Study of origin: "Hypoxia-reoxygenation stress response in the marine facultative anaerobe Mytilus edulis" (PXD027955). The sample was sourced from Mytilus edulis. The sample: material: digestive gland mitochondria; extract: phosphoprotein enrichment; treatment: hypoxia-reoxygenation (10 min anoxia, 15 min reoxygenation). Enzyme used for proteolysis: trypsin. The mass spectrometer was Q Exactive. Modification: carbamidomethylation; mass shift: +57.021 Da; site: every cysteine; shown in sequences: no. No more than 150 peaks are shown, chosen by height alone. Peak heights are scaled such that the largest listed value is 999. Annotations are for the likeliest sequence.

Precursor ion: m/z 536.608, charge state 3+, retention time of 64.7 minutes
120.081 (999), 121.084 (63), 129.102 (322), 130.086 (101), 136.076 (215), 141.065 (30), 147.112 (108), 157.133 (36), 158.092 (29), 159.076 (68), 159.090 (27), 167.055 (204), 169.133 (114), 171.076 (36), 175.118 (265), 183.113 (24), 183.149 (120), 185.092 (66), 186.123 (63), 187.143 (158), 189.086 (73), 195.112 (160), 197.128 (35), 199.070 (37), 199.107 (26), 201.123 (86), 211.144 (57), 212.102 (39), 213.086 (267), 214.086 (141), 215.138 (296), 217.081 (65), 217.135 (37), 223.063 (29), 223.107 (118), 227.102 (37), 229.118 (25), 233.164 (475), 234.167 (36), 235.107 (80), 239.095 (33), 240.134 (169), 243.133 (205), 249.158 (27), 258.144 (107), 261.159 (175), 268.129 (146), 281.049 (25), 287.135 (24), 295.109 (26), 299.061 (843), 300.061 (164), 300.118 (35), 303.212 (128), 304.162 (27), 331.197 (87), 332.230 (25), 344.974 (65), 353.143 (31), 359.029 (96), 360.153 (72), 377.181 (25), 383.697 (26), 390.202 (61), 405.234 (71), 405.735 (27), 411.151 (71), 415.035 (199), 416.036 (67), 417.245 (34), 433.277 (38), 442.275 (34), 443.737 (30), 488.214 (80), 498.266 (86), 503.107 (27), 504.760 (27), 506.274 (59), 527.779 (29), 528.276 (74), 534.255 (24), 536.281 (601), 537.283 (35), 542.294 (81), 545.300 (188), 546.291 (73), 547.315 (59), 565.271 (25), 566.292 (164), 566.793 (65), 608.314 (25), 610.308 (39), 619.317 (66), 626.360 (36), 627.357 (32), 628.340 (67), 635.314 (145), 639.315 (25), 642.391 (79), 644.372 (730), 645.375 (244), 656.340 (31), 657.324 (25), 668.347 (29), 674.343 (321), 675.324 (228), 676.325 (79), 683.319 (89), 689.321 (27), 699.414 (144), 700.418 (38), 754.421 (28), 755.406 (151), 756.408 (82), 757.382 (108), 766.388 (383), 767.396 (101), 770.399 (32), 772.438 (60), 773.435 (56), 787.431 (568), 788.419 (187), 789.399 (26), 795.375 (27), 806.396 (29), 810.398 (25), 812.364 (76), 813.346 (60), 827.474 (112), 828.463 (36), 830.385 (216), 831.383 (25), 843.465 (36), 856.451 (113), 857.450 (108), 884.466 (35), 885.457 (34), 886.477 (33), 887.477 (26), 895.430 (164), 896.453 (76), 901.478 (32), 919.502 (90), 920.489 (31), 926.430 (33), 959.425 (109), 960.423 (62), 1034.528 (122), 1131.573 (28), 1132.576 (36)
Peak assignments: 120.081 is immonium F, 644.372 is y6, 233.164 is a2, 129.102 is y1-H2O, 674.343 is y12²⁺, 645.375 is y6 13C, 261.159 is b2, 566.292 is y10²⁺, 755.406 is y7-NH3, 1034.528 is y9, 147.112 is y1, 130.086 is y1-NH3, 919.502 is y8, 498.266 is internal-PNTGK, 756.408 is y7-NH3 13C, 488.214 is internal-PDFQ, 360.153 is internal-PDF, 566.793 is y10²⁺ 13C, 121.084 is immonium F 13C, 390.202 is b3, 772.438 is y7, 547.315 is y5, 773.435 is y7 13C, 433.277 is y4, 626.360 is y6-H2O, 1132.576 is y10 13C, 234.167 is a2 13C, 300.118 is internal-SPD, 901.478 is y8-H2O, 1131.573 is y10, 754.421 is y7-H2O, 689.321 is b6, 332.230 is y3
Candidate peptides:
1) FLESPDFQPNTGKK (confidence 99%)
Modified residues: none | Calculated monoisotopic mass: 1606.7991 Da | Backbone bonds with an ion: 11 of 13 | Protein match: Serine/threonine protein phosphatase 2A regulatory subunit (MEDL_28499, A0A8S3SCH9) | Protein positions: 202-215 | Species: Mytilus edulis | Neutral mass: 1606.802 Da | Order not fixed by the main ion series: F1-L2, G12-K13